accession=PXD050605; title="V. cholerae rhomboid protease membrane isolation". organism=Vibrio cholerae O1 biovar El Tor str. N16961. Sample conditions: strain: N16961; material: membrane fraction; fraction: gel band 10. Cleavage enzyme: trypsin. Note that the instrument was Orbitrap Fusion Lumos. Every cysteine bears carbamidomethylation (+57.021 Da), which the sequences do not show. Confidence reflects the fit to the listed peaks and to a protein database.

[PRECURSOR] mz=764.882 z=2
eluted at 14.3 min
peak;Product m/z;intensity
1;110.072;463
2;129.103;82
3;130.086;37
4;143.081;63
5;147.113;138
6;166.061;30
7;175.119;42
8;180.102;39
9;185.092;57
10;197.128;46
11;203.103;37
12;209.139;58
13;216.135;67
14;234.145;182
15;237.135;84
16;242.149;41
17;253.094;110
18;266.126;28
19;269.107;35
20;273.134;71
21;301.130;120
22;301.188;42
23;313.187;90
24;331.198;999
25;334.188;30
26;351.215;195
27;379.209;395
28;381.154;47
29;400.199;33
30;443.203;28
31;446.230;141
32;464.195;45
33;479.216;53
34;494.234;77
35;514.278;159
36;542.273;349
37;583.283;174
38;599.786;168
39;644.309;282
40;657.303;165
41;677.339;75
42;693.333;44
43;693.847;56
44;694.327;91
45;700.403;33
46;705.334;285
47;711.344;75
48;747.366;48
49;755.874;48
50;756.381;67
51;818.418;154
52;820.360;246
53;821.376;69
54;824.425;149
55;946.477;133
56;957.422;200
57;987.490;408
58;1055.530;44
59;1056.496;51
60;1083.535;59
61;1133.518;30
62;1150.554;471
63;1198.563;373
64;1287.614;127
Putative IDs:
#1 AAVHYYLQHDPSK | very high, 99%
Chemical formula: C70H101N19O20; Calculated mass: 1527.7470 Da; Bond coverage: 11 of 12; Source protein: Uncharacterized protein (VC_1150, Q9KSV6); Position in protein: 105-117; Stretches of unproven order: none
Peak annotations: 331.198 is y3+, 1150.554 is y9+, 110.072 is imm. H, 987.490 is y8+, 379.209 is b4+, 1198.563 is b10+, 542.273 is b5+, 705.334 is b6+, 644.309 is y10++, 351.215 is a4+, 234.145 is y2+, 583.283 is y5+, 599.786 is b10++, 514.278 is a5+, 818.418 is b7+, 824.425 is y7+, 446.230 is y4+, 147.113 is y1+, 946.477 is b8+, 1287.614 is y10+, 301.130 is HY internal, 253.094 is HD internal, 313.187 is y3-H2O+, 237.135 is VH internal, 129.103 is y1-H2O+, 494.234 is LQHD internal, 677.339 is a6+, 711.344 is y6+, 273.134 is HY-CO internal, 756.381 is parent-H2O++ 13C, 216.135 is y2-H2O+, 143.081 is b2+, 1083.535 is b9+, 209.139 is VH-CO internal, 185.092 is PS internal, 693.847 is y11++, 755.874 is parent-H2O++, 381.154 is QHD internal, 464.195 is HYY internal, 693.333 is y6-H2O+, 242.149 is b3+, 130.086 is y1-NH3+, 400.199 is VHY internal, 1133.518 is y9-NH3+, 266.126 is QH internal